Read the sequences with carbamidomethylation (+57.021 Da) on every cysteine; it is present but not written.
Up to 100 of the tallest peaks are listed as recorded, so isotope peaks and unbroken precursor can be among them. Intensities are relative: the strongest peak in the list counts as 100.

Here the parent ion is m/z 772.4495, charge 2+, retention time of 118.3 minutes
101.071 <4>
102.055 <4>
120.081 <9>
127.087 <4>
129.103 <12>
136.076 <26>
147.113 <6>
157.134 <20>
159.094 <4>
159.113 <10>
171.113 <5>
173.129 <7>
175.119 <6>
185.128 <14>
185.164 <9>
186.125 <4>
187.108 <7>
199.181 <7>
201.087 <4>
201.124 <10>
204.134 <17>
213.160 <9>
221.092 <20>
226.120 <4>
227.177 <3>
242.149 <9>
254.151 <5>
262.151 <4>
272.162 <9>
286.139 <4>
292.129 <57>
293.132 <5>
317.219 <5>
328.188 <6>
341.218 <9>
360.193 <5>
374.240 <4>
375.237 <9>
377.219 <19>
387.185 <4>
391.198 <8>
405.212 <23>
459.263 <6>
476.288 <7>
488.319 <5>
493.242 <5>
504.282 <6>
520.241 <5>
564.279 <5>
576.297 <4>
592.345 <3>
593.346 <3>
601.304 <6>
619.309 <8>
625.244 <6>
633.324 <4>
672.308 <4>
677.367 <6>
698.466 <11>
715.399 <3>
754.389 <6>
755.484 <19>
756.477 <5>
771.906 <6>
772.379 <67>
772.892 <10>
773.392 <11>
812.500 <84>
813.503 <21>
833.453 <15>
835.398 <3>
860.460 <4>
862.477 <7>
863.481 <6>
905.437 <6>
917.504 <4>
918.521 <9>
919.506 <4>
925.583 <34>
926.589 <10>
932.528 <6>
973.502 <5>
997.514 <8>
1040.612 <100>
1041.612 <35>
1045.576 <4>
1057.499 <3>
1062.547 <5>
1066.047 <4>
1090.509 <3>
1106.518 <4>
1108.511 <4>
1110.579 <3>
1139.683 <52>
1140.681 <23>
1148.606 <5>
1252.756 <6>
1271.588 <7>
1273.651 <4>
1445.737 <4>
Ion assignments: 1040.612 is y10 | 812.500 is y8 | 292.129 is b3 | 1139.683 is y11 | 1041.612 is y10 iso1 | 925.583 is y9 | 136.076 is immonium Y | 405.212 is b4 | 1140.681 is y11 iso1 | 813.503 is y8 iso1 | 221.092 is b2 | 157.134 is int(AL-CO) | 755.484 is y7 | 377.219 is a4 | 185.128 is int(AL) | 201.124 is int(LS) | 926.589 is y9 iso1 | 375.237 is y3 | 242.149 is int(GAL) | 341.218 is int(GALV) | 185.164 is int(LV-CO) | 213.160 is int(LV) | 619.309 is b6 | 199.181 is int(II-CO) | 476.288 is a5 | 173.129 is int(LS-CO) | 504.282 is b5 | 328.188 is int(LVD) | 175.119 is y1 | 1252.756 is y12 | 601.304 is b6-H2O | 488.319 is y4 | 293.132 is b3 iso1 | 171.113 is int(LG) | 262.151 is y2 | 286.139 is int(DLG) | 227.177 is int(II)
Hits:
  YGALVDLGGPIILSR | 0.50
  YGALVDLGGPLILSR | 0.50
Mass alone cannot separate the I and L versions.
Precursor neutral mass: 1542.884 Da

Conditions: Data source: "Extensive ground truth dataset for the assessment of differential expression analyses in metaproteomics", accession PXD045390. Digested with trypsin. Which instrument and fragmentation? Orbitrap Exploris 480 and HCD.